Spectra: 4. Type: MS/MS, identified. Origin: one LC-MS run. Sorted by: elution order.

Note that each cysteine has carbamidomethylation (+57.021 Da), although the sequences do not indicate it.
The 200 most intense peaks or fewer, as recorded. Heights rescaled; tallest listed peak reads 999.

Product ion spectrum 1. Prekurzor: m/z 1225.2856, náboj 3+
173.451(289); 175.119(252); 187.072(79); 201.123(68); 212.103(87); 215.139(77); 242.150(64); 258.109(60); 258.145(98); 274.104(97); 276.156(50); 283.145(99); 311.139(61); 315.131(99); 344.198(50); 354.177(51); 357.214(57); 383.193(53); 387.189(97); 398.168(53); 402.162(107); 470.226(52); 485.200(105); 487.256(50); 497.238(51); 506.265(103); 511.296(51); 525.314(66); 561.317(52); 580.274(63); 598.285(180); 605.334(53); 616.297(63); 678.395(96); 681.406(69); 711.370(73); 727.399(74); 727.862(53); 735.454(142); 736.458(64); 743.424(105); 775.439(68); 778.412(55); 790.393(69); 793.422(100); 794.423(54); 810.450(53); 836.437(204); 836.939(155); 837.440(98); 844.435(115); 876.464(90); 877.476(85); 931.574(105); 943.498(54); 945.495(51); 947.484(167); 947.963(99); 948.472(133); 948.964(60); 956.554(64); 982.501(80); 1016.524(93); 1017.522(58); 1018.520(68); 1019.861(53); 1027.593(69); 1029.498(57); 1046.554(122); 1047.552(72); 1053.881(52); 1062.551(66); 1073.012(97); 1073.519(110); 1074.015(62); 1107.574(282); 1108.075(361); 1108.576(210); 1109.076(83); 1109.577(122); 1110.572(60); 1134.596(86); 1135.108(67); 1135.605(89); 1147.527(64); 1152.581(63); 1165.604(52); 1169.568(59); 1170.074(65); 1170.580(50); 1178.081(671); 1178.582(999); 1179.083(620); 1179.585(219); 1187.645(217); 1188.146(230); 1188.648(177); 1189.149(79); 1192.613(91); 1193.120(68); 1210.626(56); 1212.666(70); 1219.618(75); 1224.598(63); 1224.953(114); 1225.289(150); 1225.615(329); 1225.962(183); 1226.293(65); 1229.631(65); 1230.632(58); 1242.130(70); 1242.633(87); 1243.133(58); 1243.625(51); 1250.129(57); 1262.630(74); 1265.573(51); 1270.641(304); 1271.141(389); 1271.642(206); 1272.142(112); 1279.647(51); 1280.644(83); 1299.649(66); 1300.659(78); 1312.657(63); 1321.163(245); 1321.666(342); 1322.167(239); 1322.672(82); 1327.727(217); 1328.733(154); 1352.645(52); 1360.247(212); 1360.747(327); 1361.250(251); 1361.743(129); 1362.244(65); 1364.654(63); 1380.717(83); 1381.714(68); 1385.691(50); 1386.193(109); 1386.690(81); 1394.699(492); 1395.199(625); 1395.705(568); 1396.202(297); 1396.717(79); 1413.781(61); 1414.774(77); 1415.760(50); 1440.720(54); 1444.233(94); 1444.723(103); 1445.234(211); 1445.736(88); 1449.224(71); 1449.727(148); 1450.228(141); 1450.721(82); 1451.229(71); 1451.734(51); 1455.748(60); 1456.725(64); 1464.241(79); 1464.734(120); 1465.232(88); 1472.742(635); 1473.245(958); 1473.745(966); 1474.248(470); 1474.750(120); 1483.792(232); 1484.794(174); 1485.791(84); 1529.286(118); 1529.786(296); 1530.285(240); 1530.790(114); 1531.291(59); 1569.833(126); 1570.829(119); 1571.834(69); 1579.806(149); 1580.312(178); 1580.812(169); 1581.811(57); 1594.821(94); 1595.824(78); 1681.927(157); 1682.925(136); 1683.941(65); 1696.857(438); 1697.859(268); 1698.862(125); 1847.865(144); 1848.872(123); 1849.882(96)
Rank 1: LSGEQTIGVFTGKPLSYGGSQGRNEATGFGVAVTMR picked at isotope +1
Confidence in the match: 0.90
Peak assignments: y1 = 175.119, y19²⁺ = 947.963, y20²⁺ = 1029.498, y21²⁺ = 1073.012, y23²⁺ = 1178.081, y24²⁺ = 1242.130, y25²⁺ = 1270.641, y26²⁺ = 1321.163, y27²⁺ = 1394.699, y28²⁺ = 1444.233, y29²⁺ = 1472.742, y30²⁺ = 1529.286, y31²⁺ = 1579.806, b2 = 201.123, b3 = 258.145, b4 = 387.189, b6 = 616.297, b14 = 1415.760, y23-NH3²⁺ = 1169.568, y26-NH3²⁺ = 1312.657, y27-H2O²⁺ = 1385.691, y27-NH3²⁺ = 1386.193, y29-NH3²⁺ = 1464.241, b5-H2O = 497.238, b6-H2O = 598.285, b7-H2O = 711.370, b23-NH3²⁺ = 1152.581, parent³⁺ = 1224.953, internal-SGE = 274.104, internal-GEQ = 315.131, internal-SGEQ = 402.162, y19²⁺ 13C = 948.472, y21²⁺ 13C = 1073.519, y21²⁺ 13C2 = 1074.015, y23-NH3²⁺ 13C = 1170.074, y23-NH3²⁺ 13C2 = 1170.580, y23²⁺ 13C = 1178.582, y23²⁺ 13C2 = 1179.083, y23²⁺ 13C3 = 1179.585, parent³⁺ 13C = 1225.289, parent³⁺ 13C2 = 1225.615, y24²⁺ 13C = 1242.633, y24²⁺ 13C2 = 1243.133, y24²⁺ 13C3 = 1243.625, y25²⁺ 13C = 1271.141, y25²⁺ 13C2 = 1271.642, y25²⁺ 13C3 = 1272.142, y26²⁺ 13C = 1321.666, y26²⁺ 13C2 = 1322.167, y26²⁺ 13C3 = 1322.672, y27-NH3²⁺ 13C = 1386.690, y27²⁺ 13C = 1395.199, y27²⁺ 13C2 = 1395.705, y27²⁺ 13C3 = 1396.202, y28²⁺ 13C = 1444.723, y28²⁺ 13C2 = 1445.234, y28²⁺ 13C3 = 1445.736, y29-NH3²⁺ 13C = 1464.734, y29-NH3²⁺ 13C2 = 1465.232, y29²⁺ 13C = 1473.245, y29²⁺ 13C2 = 1473.745, y29²⁺ 13C3 = 1474.248, y30²⁺ 13C = 1529.786, y30²⁺ 13C2 = 1530.285, y30²⁺ 13C3 = 1530.790, y31²⁺ 13C = 1580.312, y31²⁺ 13C2 = 1580.812

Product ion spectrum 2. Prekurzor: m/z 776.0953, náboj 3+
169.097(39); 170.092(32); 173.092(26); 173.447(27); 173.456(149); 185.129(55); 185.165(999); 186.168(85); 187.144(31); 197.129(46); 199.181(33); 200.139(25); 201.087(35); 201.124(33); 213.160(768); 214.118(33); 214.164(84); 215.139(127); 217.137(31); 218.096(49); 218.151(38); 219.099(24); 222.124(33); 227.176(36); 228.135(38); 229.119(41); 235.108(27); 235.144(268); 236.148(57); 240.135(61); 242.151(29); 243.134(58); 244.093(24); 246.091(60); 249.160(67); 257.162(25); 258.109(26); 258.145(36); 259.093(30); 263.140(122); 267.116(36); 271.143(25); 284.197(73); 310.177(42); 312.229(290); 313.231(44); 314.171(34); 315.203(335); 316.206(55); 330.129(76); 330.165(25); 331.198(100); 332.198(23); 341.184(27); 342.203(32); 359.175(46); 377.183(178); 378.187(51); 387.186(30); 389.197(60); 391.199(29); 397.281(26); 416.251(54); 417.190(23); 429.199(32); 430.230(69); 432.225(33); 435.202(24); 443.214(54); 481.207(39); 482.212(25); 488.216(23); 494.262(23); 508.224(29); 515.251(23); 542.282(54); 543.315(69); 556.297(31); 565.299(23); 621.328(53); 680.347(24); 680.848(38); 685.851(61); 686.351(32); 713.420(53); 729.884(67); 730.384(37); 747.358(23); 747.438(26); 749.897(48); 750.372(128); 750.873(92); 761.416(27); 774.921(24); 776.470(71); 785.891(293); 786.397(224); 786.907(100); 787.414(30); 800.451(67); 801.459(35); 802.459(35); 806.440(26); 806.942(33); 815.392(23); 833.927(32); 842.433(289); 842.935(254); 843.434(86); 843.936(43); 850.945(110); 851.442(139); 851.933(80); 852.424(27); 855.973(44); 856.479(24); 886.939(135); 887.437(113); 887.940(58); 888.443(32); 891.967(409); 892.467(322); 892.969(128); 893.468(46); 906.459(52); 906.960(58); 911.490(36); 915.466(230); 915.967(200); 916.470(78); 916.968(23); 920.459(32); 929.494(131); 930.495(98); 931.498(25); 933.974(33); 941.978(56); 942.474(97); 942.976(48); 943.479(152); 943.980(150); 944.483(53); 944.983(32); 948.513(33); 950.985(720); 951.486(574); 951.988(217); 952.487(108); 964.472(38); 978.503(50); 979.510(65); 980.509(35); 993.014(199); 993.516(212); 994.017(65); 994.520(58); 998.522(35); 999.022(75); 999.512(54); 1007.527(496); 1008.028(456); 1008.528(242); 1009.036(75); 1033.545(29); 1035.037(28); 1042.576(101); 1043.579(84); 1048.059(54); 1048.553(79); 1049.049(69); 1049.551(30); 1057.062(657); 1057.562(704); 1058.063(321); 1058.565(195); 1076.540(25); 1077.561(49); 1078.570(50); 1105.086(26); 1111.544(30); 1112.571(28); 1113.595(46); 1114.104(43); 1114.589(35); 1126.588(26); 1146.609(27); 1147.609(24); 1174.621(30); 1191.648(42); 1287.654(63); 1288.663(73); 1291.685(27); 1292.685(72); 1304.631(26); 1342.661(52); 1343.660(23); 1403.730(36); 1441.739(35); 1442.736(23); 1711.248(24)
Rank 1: VIVIAEEIVTEEEIRRDPSK picked at isotope +1
Confidence in the match: 0.90
Peak assignments: y3 = 331.198, y9²⁺ = 565.299, y11²⁺ = 680.347, y12²⁺ = 729.884, y14²⁺ = 850.945, y15²⁺ = 915.466, y16²⁺ = 950.985, y17²⁺ = 1007.527, y18²⁺ = 1057.062, y19²⁺ = 1113.595, b2 = 213.160, b3 = 312.229, y3-NH3 = 314.171, y4-NH3 = 429.199, y9-NH3 = 1112.571, y9-H2O²⁺ = 556.297, y11-NH3 = 1342.661, y12-NH3 = 1441.739, y14-NH3²⁺ = 842.433, y15-H2O²⁺ = 906.459, y16-H2O²⁺ = 941.978, y16-NH3²⁺ = 942.474, y17-H2O²⁺ = 998.522, y17-NH3²⁺ = 999.022, y18-H2O²⁺ = 1048.059, y18-NH3²⁺ = 1048.553, y19-NH3²⁺ = 1105.086, a2 = 185.165, internal-AE-CO = 173.092, internal-IA = 185.129, internal-AE = 201.087, internal-VT = 201.124, internal-EI-CO = 215.139, internal-EI = 243.134, internal-EE = 259.093, internal-VIA = 284.197, internal-AEE = 330.129, internal-VTE = 330.165, internal-EIV = 342.203, internal-IVIA = 397.281, internal-IAEE = 443.214, a2 13C = 186.168, b2 13C = 214.164, b3 13C = 313.231, y11²⁺ 13C = 680.848, y12²⁺ 13C = 730.384, y14-NH3²⁺ 13C = 842.935, y14-NH3²⁺ 13C2 = 843.434, y14-NH3²⁺ 13C3 = 843.936, y14²⁺ 13C = 851.442, y15-H2O²⁺ 13C = 906.960, y15²⁺ 13C = 915.967, y15²⁺ 13C2 = 916.470, y15²⁺ 13C3 = 916.968, y16-NH3²⁺ 13C = 942.976, y16²⁺ 13C = 951.486, y16²⁺ 13C2 = 951.988, y16²⁺ 13C3 = 952.487, y17²⁺ 13C = 1008.028, y17²⁺ 13C2 = 1008.528, y17²⁺ 13C3 = 1009.036, y18-NH3²⁺ 13C = 1049.049, y18-NH3²⁺ 13C2 = 1049.551, y18²⁺ 13C = 1057.562, y18²⁺ 13C2 = 1058.063, y18²⁺ 13C3 = 1058.565, y19²⁺ 13C = 1114.104, y11-NH3 13C = 1343.660, y12-NH3 13C = 1442.736

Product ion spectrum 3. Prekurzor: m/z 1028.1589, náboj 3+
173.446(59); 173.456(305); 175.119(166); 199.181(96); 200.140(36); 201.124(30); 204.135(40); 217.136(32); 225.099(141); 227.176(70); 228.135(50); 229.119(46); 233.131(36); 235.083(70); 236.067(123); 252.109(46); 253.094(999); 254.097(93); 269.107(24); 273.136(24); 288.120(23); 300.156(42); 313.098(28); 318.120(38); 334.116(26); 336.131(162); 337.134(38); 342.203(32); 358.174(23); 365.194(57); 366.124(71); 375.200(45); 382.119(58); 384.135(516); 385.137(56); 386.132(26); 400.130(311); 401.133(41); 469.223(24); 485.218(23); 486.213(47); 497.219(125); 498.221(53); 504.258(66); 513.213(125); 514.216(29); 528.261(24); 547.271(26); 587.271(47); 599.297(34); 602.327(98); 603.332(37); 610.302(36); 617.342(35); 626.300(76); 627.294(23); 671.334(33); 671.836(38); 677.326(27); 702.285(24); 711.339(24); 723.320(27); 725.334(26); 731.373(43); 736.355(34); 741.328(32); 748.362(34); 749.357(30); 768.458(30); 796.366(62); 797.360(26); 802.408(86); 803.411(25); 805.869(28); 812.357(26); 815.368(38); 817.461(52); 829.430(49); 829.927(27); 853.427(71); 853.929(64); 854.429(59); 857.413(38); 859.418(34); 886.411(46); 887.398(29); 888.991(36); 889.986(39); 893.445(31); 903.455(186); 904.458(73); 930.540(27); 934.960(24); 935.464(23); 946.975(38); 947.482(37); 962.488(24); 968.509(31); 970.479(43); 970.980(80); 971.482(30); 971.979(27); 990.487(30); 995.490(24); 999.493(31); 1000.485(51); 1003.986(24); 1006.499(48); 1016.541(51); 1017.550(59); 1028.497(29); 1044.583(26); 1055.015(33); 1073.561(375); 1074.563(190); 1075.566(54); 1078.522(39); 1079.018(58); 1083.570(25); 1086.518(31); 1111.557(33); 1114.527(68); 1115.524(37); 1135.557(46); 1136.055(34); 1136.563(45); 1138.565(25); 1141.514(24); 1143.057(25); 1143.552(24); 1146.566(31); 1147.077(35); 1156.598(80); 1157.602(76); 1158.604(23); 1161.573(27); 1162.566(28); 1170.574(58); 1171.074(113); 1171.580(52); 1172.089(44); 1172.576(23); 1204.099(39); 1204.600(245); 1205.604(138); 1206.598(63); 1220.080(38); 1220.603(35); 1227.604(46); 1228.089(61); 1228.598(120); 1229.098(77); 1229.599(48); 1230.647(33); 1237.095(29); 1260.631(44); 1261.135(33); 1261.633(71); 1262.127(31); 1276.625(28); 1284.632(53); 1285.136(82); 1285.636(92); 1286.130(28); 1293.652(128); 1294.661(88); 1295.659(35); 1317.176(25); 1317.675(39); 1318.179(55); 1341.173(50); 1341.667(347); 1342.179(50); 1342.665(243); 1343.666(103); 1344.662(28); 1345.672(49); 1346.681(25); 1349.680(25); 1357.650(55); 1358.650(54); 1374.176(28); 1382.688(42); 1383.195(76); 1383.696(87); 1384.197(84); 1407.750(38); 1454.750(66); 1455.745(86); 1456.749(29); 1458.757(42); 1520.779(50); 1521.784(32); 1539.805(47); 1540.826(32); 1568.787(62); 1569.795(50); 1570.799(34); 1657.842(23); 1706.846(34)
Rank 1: DHM[Oxidation]ILDALTDAYHNIHMGITAENIAER picked at isotope +2
Confidence in the match: 0.99
Peak assignments: y1 = 175.119, y3 = 375.200, y5 = 602.327, y6 = 731.373, y7 = 802.408, y8 = 903.455, y9 = 1016.541, y10 = 1073.561, y11 = 1204.600, y12 = 1341.667, y12²⁺ = 671.334, y13 = 1454.750, y14 = 1568.787, y15²⁺ = 853.427, y16²⁺ = 934.960, y17²⁺ = 970.479, y19²⁺ = 1078.522, y21²⁺ = 1170.574, y22²⁺ = 1228.089, y23²⁺ = 1284.632, y24²⁺ = 1341.173, b2 = 253.094, b3 = 400.130, b4 = 513.213, b5 = 626.300, b6 = 741.328, b7 = 812.357, b10 = 1141.514, y3-NH3 = 358.174, y21-H2O²⁺ = 1161.573, b2-H2O = 235.083, b3-CH4SO = 336.131, b3-H2O = 382.119, b6-CH4SO = 677.326, b6-H2O = 723.320, b7-CH4SO = 748.362, a2 = 225.099, a4 = 485.218, internal-IL-CO = 199.181, internal-NI-CO = 200.140, internal-LD-CO = 201.124, internal-IL = 227.176, internal-NI = 228.135, internal-LD = 229.119, internal-HN = 252.109, internal-HM = 269.107, internal-TDA = 288.120, internal-LDA = 300.156, internal-ILD = 342.203, internal-HNI = 365.194, internal-AYHN = 486.213, internal-YHNI = 528.261, b2 13C = 254.097, b3-CH4SO 13C = 337.134, b3 13C = 401.133, b4 13C = 514.216, y5 13C = 603.332, y12²⁺ 13C = 671.836, y7 13C = 803.411, y15²⁺ 13C = 853.929, y15²⁺ 13C2 = 854.429, y8 13C = 904.458, y16²⁺ 13C = 935.464, y17²⁺ 13C = 970.980, y17²⁺ 13C2 = 971.482, y17²⁺ 13C3 = 971.979, y9 13C = 1017.550, y10 13C = 1074.563, y10 13C2 = 1075.566, y19²⁺ 13C = 1079.018, y21²⁺ 13C = 1171.074, y21²⁺ 13C2 = 1171.580, y21²⁺ 13C3 = 1172.089, y11 13C = 1205.604, y11 13C2 = 1206.598, y22²⁺ 13C = 1228.598, y22²⁺ 13C2 = 1229.098, y22²⁺ 13C3 = 1229.599, y23²⁺ 13C = 1285.136, y23²⁺ 13C2 = 1285.636, y23²⁺ 13C3 = 1286.130, y12 13C = 1342.665, y12 13C2 = 1343.666, y12 13C3 = 1344.662, y13 13C = 1455.745, y13 13C2 = 1456.749, y14 13C = 1569.795, y14 13C2 = 1570.799

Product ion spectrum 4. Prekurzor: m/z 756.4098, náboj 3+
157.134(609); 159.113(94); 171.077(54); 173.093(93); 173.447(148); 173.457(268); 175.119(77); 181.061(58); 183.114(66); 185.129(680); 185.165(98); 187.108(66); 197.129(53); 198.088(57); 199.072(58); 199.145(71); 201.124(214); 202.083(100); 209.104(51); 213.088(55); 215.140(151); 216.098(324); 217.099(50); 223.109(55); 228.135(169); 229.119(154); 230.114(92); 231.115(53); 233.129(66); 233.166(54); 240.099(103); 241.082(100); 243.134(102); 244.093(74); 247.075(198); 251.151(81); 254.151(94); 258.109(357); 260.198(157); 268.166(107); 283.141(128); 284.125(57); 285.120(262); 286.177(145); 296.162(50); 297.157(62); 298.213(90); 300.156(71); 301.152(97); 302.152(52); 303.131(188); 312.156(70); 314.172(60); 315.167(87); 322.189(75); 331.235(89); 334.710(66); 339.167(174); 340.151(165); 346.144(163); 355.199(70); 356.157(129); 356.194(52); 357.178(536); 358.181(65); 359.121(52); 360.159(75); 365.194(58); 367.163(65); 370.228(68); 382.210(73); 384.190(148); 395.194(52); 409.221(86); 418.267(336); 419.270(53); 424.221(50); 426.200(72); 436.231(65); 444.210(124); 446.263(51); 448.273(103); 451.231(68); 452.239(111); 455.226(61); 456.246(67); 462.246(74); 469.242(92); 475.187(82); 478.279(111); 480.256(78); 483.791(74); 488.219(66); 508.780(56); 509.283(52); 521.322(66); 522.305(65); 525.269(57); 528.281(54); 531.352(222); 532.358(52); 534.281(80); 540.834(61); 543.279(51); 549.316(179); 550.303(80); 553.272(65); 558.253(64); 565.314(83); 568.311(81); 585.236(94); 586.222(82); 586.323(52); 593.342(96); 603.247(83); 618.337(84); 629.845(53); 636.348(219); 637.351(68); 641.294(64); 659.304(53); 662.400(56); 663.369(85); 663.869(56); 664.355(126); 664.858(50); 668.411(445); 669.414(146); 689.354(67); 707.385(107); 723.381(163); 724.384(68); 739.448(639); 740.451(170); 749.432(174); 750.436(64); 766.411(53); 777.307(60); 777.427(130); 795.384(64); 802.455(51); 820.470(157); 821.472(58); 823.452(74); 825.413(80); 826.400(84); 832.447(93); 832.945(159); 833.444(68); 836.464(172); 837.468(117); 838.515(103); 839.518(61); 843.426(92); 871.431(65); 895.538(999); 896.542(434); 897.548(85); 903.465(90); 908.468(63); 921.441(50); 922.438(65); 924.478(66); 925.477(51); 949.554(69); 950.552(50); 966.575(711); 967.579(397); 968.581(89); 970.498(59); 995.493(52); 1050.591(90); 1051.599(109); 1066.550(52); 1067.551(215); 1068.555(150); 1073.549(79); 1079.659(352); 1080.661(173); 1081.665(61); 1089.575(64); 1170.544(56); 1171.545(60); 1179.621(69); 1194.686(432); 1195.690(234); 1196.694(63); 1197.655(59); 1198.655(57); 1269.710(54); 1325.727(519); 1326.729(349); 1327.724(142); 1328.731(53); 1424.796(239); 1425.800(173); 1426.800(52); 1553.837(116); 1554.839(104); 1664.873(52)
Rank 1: LATNSVQEVMDLAGVAHLSALK
Confidence in the match: 0.99
Peak assignments: y2 = 260.198, y3 = 331.235, y4 = 418.267, y5 = 531.352, y6 = 668.411, y6²⁺ = 334.710, y7 = 739.448, y7²⁺ = 370.228, y8 = 838.515, y9 = 895.538, y9²⁺ = 448.273, y10 = 966.575, y10²⁺ = 483.791, y11 = 1079.659, y12 = 1194.686, y13 = 1325.727, y13²⁺ = 663.369, y14 = 1424.796, y15 = 1553.837, y15²⁺ = 777.427, b2 = 185.129, b3 = 286.177, b6 = 586.323, b8 = 843.426, y4-NH3²⁺ = 201.124, y10-NH3 = 949.554, y16-NH3 = 1664.873, y16-H2O²⁺ = 832.447, y16-NH3²⁺ = 832.945, b3-H2O = 268.166, b4-H2O = 382.210, b5-H2O = 469.242, b6-H2O = 568.311, b8-H2O = 825.413, b8-NH3 = 826.400, b9-H2O = 924.478, b11-H2O = 1170.544, a2 = 157.134, internal-SV-CO = 159.113, internal-AT = 173.093, internal-SV = 187.108, internal-TN-H2O = 198.088, internal-NS = 202.083, internal-AH = 209.104, internal-TN = 216.098, internal-VQ = 228.135, internal-EV = 229.119, internal-QE-CO = 230.114, internal-VM = 231.115, internal-QE-H2O = 240.099, internal-MD = 247.075, internal-HL = 251.151, internal-QE = 258.109, internal-NSV-H2O = 283.141, internal-TNS-H2O = 285.120, internal-SVQ-H2O = 297.157, internal-DLA = 300.156, internal-NSV = 301.152, internal-TNS = 303.131, internal-SVQ = 315.167, internal-AHL = 322.189, internal-VQE-H2O = 339.167, internal-VMD = 346.144, internal-VQE = 357.178, internal-EVM = 360.159, internal-GVAH = 365.194, internal-AHLS = 409.221, internal-SVQE = 444.210, internal-VQEV = 456.246, internal-EVMD = 475.187, internal-QEVM = 488.219, internal-VQE 13C = 358.181, y4 13C = 419.270, y5 13C = 532.358, y13²⁺ 13C = 663.869, y6 13C = 669.414, y7 13C = 740.451, y16-NH3²⁺ 13C = 833.444, y8 13C = 839.518, y9 13C = 896.542, y9 13C2 = 897.548, b9-H2O 13C = 925.477, y10-NH3 13C = 950.552, y10 13C = 967.579, y10 13C2 = 968.581, y11 13C = 1080.661, y11 13C2 = 1081.665, b11-H2O 13C = 1171.545, y12 13C = 1195.690, y12 13C2 = 1196.694, y13 13C = 1326.729, y13 13C2 = 1327.724, y13 13C3 = 1328.731, y14 13C = 1425.800, y14 13C2 = 1426.800, y15 13C = 1554.839

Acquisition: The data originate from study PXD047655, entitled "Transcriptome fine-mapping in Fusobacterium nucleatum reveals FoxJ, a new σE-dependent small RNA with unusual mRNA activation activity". The biological material was derived from Fusobacterium nucleatum subsp. nucleatum ATCC 23726. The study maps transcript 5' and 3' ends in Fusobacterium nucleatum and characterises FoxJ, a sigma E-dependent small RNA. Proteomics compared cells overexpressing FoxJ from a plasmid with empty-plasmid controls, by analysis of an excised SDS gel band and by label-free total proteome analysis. Conditions of this sample: strain: ATCC 23726; material: cells; genome: NZ_CP028109.1. Enzyme: trypsin. Fragmentation: HCD; instrument: Orbitrap Fusion.